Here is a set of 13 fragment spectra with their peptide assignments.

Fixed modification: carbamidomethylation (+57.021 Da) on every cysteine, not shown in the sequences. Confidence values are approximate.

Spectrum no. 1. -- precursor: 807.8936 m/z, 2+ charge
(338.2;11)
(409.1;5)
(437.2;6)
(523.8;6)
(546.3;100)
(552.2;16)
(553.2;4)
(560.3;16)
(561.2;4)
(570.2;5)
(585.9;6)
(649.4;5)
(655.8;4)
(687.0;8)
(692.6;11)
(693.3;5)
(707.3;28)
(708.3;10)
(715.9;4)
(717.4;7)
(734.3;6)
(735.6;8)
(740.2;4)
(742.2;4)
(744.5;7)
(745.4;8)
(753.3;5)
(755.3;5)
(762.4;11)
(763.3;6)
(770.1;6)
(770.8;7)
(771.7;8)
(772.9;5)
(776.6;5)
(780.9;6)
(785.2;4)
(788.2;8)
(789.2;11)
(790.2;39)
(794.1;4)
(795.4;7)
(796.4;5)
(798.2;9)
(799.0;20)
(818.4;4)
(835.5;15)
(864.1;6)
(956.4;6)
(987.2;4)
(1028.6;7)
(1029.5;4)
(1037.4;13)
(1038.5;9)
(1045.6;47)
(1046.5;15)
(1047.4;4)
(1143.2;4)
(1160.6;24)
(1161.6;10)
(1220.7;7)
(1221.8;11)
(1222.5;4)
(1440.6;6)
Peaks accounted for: {"y(5)": 560.3, "y(6)": 707.3, "y(7)": 835.5, "y(9)": 1045.6, "y(10)": 1160.6, "b(5)": 570.2, "b(13)": 1440.6, "y(7)-NH3": 818.4, "y(9)-NH3": 1028.6, "b(3)-H2O": 338.2, "b(4)-H2O": 437.2, "b(5)-H2O": 552.2, "b(6)-H2O": 649.4, "b(7)-H2O": 762.4, "b(9)-H2O": 1037.4, "precursor-H2O++": 799.0, "b(5)-H2O iso1": 553.2, "y(5) iso1": 561.2, "y(6) iso1": 708.3, "b(7)-H2O iso1": 763.3, "y(9)-NH3 iso1": 1029.5, "y(9) iso1": 1046.5, "y(10) iso1": 1161.6}
Best hit: EPEVDPLQFGDVNR
Confidence: high, 90%

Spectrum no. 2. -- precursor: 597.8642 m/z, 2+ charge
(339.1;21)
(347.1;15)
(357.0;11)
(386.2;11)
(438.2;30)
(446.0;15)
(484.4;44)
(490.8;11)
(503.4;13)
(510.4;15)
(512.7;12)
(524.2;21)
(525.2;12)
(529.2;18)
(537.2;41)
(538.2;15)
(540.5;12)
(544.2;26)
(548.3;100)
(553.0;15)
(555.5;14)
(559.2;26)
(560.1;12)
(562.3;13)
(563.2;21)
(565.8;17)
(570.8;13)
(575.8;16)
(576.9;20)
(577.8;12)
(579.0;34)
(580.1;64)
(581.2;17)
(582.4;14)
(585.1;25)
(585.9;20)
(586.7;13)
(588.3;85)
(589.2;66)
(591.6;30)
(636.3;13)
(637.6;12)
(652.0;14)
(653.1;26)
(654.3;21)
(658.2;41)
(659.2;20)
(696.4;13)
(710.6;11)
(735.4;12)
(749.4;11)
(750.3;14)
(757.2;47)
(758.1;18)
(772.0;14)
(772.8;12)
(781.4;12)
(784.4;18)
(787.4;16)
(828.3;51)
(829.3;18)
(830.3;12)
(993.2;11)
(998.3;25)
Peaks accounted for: {"y(3)": 347.1, "y(4)": 446.0, "y(5)": 559.2, "y(6)": 658.2, "y(7)": 757.2, "y(8)": 828.3, "y(10)": 998.3, "y(11)++": 548.3, "b(5)": 438.2, "b(6)": 537.2, "b(7)": 636.3, "b(8)": 749.4, "a(4)": 339.1, "b(6) iso1": 538.2, "y(5) iso1": 560.1, "y(6) iso1": 659.2, "y(7) iso1": 758.1, "y(8) iso1": 829.3}
Best hit: VPGLAVVIVGDR
Confidence: very high, 99%

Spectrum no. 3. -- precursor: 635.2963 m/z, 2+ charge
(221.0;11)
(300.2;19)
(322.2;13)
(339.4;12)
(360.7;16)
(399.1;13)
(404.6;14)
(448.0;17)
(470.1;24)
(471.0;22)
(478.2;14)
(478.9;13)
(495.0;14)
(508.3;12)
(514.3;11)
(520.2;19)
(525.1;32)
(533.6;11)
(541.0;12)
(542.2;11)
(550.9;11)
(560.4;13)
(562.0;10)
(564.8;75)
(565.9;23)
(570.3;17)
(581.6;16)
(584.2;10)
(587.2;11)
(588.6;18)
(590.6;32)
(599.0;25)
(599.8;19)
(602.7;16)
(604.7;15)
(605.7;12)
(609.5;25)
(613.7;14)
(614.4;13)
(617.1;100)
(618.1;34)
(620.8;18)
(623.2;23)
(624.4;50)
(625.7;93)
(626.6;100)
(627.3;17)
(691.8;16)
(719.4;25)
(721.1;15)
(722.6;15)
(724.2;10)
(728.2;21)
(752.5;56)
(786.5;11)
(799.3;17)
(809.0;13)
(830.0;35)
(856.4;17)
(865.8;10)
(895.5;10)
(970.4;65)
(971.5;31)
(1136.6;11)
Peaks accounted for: {"y(4)": 478.2, "y(6)": 728.2, "y(7)": 799.3, "y(8)": 856.4, "y(9)": 970.4, "b(2)": 300.2, "precursor-H2O++": 626.6, "y(9) iso1": 971.5}
Best hit: LWNGAYSSSER
Confidence: very high, 99%

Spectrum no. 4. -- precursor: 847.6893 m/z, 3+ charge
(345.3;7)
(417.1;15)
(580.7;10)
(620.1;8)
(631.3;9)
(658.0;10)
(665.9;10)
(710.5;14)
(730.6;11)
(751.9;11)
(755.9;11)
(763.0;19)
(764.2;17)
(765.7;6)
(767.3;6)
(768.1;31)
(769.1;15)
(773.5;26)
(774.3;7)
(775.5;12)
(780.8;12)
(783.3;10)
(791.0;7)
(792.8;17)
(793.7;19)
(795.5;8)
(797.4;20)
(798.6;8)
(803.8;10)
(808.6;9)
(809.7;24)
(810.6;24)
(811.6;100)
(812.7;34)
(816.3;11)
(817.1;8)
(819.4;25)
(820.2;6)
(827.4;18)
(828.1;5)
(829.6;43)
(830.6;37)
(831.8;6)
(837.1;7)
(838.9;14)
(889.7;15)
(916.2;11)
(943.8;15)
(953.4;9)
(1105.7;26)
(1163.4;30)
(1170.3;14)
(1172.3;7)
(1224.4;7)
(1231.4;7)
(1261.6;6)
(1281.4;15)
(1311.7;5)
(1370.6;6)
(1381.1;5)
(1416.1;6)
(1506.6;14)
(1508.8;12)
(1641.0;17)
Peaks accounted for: {"y(6)": 620.1, "y(12)": 1163.4, "y(13)++": 631.3, "y(15)++": 773.5, "y(21)++": 1105.7, "y(22)++": 1170.3, "b(11)": 1281.4, "b(16)++": 889.7, "y(4)-NH3": 417.1, "y(18)-H2O++": 943.8}
Best hit: DSESAM[Oxidation]ETEREPPTNSSGDADTAK
Confidence: high, 90%

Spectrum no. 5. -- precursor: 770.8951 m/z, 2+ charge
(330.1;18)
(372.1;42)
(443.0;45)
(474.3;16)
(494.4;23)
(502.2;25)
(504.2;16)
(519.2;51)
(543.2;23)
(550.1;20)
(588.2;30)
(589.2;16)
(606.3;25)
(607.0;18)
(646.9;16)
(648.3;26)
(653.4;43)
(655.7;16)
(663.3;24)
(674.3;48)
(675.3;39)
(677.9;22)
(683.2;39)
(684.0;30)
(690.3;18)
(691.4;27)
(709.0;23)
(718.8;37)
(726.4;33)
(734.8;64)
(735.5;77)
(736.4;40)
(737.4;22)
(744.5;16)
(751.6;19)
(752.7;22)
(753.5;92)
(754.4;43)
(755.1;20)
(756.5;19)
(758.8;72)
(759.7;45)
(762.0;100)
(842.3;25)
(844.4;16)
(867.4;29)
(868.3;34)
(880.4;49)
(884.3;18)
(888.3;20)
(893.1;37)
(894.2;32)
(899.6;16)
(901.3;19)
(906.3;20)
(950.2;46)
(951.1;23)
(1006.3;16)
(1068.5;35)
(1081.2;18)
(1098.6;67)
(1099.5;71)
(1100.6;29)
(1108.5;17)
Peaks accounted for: {"y(6)": 674.3, "y(8)": 888.3, "y(10)": 1098.6, "y(10)++": 550.1, "b(3)": 372.1, "b(4)": 443.0, "b(6)": 653.4, "b(8)": 867.4, "precursor-H2O++": 762.0}
Best hit: [Acetyl]-AEEAPLLTGQNEVK
Confidence: high, 85%

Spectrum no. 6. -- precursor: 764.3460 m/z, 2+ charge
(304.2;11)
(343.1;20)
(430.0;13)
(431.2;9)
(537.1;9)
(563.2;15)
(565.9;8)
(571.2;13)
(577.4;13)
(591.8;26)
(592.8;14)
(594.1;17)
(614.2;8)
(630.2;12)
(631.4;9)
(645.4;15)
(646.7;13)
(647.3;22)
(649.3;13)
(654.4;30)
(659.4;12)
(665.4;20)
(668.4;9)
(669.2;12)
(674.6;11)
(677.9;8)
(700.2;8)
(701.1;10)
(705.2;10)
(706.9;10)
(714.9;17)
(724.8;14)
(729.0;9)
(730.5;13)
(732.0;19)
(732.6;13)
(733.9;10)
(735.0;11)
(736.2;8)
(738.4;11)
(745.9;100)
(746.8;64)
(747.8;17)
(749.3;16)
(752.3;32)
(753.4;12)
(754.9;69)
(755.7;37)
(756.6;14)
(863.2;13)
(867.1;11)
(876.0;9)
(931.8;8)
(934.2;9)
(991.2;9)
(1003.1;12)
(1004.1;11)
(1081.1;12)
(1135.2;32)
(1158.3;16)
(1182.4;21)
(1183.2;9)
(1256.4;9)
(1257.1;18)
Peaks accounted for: {"y(3)": 343.1, "y(4)": 430.0, "y(5)": 577.4, "y(7)": 749.3, "y(8)": 863.2, "y(9)": 991.2, "y(11)": 1135.2, "y(13)++": 654.4, "b(6)": 537.1, "b(7)": 665.4, "b(13)": 1256.4, "b(3)-H2O": 304.2, "b(7)-H2O": 647.3, "b(10)-NH3": 934.2, "precursor-H2O++": 754.9}
Best hit: GYTAGSQNGDFSAPR
Confidence: very high, 99%

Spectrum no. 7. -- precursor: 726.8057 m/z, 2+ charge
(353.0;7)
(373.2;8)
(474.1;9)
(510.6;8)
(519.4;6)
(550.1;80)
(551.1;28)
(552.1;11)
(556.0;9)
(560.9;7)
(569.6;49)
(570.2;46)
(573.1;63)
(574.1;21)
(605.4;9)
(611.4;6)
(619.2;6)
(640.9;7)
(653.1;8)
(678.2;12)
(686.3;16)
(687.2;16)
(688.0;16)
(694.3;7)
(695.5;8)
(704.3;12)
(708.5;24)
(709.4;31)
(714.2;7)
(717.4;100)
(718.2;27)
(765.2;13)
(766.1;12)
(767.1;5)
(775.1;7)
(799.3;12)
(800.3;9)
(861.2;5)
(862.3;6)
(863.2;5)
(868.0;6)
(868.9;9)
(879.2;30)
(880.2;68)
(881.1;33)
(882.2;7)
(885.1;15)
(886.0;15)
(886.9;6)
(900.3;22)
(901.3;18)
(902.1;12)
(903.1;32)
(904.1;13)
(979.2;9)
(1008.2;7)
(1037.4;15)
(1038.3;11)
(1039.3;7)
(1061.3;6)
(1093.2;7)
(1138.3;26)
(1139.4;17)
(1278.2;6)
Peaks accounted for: {"y(4)": 550.1, "y(7)": 880.2, "y(8)": 979.2, "y(9)": 1093.2, "b(4)": 474.1, "b(5)": 573.1, "b(8)": 903.1, "b(11)": 1278.2, "y(7)-H2O": 862.3, "b(5)-NH3": 556.0, "b(8)-H2O": 885.1, "precursor-H2O++": 717.4, "y(4) iso1": 551.1, "b(5) iso1": 574.1, "y(7) iso1": 881.1, "b(8) iso1": 904.1}
Best hit: DDENVNSEPFMR
Confidence: very high, 99%

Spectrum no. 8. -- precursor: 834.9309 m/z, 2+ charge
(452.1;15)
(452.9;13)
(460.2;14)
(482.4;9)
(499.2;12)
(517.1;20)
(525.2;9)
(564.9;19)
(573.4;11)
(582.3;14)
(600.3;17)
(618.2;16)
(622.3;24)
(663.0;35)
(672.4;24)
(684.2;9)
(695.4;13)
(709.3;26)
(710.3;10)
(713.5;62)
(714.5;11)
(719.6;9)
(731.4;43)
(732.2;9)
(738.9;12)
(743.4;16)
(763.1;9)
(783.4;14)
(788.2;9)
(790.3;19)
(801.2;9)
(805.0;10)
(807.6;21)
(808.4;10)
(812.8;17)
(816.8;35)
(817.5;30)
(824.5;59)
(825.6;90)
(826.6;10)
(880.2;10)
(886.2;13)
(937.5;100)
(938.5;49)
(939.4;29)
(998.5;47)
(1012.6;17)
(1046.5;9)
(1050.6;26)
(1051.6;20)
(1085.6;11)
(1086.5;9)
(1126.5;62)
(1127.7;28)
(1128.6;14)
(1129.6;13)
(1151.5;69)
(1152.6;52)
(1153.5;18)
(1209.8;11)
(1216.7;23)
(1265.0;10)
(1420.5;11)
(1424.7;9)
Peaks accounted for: {"y(4)": 452.1, "y(6)": 622.3, "y(7)": 709.3, "y(8)": 824.5, "y(9)": 937.5, "y(10)": 1050.6, "y(11)": 1151.5, "b(6)": 618.2, "b(7)": 731.4, "b(10)": 1046.5, "b(12)": 1216.7, "b(5)-H2O": 499.2, "b(6)-H2O": 600.3, "b(11)-H2O": 1085.6, "b(5) or y(10)-H2O++": 517.1, "precursor-H2O++": 825.6, "y(7) iso1": 710.3, "y(9) iso1": 938.5, "y(10) iso1": 1051.6, "y(11) iso1": 1152.6}
Best hit: STNTLTIIDSGIGM[Oxidation]TK picked at isotope +1
Confidence: high, 90%

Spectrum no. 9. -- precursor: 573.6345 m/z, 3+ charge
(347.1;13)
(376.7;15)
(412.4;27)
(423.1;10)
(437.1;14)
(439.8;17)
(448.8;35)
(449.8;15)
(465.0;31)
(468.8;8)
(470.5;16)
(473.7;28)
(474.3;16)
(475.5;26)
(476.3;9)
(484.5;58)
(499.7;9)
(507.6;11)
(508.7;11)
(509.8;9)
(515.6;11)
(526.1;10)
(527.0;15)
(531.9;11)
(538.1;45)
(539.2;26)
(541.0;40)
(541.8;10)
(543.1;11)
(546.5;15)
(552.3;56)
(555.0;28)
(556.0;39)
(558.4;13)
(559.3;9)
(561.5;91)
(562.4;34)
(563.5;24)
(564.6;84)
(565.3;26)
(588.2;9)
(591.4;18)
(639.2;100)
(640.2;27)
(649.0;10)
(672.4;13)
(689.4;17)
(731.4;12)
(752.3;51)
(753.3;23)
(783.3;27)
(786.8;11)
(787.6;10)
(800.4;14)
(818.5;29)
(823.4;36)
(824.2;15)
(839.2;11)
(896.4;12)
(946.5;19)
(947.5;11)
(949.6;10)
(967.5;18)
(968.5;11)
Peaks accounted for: {"y(3)": 423.1, "y(4)": 538.1, "y(5)": 639.2, "y(6)": 752.3, "y(7)": 823.4, "y(7)++": 412.4, "y(8)++": 468.8, "y(13)++": 731.4, "b(7)": 783.3, "b(8)": 896.4, "b(8)++": 448.8, "b(9)": 967.5, "b(9)++": 484.5, "b(10)++": 541.0, "b(11)++": 591.4, "b(12)++": 649.0, "y(5) iso1": 640.2, "y(6) iso1": 753.3, "y(7) iso1": 824.2, "b(9) iso1": 968.5}
Best hit: EKPTVDIIAITDEM[Oxidation]K
Confidence: very high, 99%

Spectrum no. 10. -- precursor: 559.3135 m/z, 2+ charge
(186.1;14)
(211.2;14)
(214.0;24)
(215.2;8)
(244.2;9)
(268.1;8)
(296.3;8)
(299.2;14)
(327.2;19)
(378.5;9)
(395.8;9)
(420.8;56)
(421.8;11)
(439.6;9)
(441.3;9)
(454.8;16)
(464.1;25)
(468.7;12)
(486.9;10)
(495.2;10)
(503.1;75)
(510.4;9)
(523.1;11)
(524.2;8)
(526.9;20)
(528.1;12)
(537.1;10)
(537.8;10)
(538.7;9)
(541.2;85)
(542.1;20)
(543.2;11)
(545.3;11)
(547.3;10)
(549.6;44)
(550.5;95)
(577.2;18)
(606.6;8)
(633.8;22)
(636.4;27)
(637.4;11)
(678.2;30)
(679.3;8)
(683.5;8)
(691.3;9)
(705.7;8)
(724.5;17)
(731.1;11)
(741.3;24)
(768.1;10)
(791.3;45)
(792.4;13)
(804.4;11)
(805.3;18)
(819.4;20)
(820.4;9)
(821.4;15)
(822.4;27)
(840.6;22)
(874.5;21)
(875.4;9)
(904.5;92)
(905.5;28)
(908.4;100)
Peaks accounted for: {"y(4)": 464.1, "y(5)": 577.2, "y(6)": 678.2, "y(7)": 791.3, "y(8)": 904.5, "b(2)": 214.0, "b(3)": 327.2, "b(5)": 541.2, "b(6)-H2O": 636.4, "a(2)": 186.1, "a(3)": 299.2, "precursor-H2O++": 550.5, "b(5) iso1": 542.1, "y(6) iso1": 679.3, "y(7) iso1": 792.4, "y(8) iso1": 905.5}
Best hit: NVILTISSDR
Confidence: very high, 99%

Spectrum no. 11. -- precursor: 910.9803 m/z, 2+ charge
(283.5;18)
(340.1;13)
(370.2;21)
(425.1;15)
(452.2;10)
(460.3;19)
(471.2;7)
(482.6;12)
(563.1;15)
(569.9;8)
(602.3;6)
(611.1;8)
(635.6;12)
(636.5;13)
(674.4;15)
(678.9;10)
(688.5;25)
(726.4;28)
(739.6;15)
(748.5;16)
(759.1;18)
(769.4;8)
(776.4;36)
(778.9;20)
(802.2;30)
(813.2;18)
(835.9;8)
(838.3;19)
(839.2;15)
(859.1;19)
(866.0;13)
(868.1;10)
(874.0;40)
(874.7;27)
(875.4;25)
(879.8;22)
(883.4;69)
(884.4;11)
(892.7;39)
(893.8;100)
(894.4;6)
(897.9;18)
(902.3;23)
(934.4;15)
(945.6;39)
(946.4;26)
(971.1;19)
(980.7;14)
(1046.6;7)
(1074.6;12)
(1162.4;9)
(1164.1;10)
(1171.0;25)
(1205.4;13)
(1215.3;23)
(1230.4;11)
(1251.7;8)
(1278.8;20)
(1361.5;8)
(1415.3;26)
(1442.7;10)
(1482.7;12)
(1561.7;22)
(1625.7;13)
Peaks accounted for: {"y(4)": 460.3, "y(6)": 688.5, "y(9)": 945.6, "y(10)": 1074.6, "b(4)": 471.2, "b(9)": 1046.6, "b(12)": 1361.5, "b(14)": 1561.7, "b(3)-H2O": 340.1, "precursor-H2O++": 902.3, "y(9) iso1": 946.4}
Best hit: DIELYLEGLSVEEAIK
Confidence: high, 90%

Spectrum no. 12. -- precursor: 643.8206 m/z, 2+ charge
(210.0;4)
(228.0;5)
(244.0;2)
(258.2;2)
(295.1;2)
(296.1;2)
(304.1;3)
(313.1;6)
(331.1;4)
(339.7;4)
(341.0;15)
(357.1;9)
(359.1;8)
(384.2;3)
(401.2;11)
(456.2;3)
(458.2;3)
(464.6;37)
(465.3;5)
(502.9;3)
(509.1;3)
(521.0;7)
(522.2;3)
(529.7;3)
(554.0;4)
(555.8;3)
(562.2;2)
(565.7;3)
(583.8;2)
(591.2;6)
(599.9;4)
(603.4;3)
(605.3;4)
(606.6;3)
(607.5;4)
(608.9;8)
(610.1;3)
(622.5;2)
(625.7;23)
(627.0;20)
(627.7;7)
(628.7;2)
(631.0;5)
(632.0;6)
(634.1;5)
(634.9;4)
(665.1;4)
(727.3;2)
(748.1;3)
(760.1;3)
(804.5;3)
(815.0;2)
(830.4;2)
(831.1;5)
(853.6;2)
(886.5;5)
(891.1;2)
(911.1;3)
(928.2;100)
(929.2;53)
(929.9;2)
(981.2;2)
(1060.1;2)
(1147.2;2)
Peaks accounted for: {"y(2)": 304.1, "y(4)": 502.9, "y(5)": 631.0, "y(6)": 760.1, "y(7)": 831.1, "y(8)": 928.2, "y(8)++": 464.6, "b(4)": 359.1, "y(3)-H2O": 357.1, "b(3)-H2O": 228.0, "b(4)-H2O": 341.0, "b(6)-H2O": 509.1, "a(4)": 331.1, "y(8) iso1": 929.2}
Best hit: ASSLPAEQQAER
Confidence: very high, 99%

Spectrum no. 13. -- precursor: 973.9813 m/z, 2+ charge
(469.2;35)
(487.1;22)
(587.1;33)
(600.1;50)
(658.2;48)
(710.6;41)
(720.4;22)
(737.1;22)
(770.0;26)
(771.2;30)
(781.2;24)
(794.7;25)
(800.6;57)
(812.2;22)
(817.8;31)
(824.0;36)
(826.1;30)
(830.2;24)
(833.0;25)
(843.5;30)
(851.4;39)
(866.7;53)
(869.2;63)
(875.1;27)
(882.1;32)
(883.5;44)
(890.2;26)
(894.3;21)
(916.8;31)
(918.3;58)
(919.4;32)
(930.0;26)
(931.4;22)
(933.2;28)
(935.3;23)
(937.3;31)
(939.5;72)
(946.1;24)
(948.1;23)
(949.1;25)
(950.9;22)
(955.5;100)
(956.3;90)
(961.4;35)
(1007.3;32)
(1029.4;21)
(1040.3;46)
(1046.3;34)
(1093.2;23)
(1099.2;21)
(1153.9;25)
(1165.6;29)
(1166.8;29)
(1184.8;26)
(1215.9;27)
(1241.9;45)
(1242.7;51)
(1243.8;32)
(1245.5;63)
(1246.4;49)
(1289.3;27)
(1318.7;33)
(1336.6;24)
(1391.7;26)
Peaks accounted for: {"y(5)": 587.1, "y(6)": 658.2, "y(7)": 771.2, "y(8)": 918.3, "y(9)": 1046.3, "y(12)": 1245.5, "b(9)": 830.2, "b(13)": 1289.3, "b(9)-H2O": 812.2, "y(9)-NH3 or b(11)": 1029.4, "y(8) iso1": 919.4, "y(12) iso1": 1246.4}
Best hit: EAVDDTAGAAQFIAANNLR
Confidence: high, 90%

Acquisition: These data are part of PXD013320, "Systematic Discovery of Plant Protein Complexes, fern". Origin (species): Ceratopteris richardii. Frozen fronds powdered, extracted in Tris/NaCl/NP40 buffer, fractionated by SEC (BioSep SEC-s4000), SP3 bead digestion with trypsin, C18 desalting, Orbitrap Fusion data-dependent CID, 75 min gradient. The enzyme used for digestion was trypsin. Instrument | Orbitrap Fusion. MS2 resolution: low (0.5 m/z tolerance).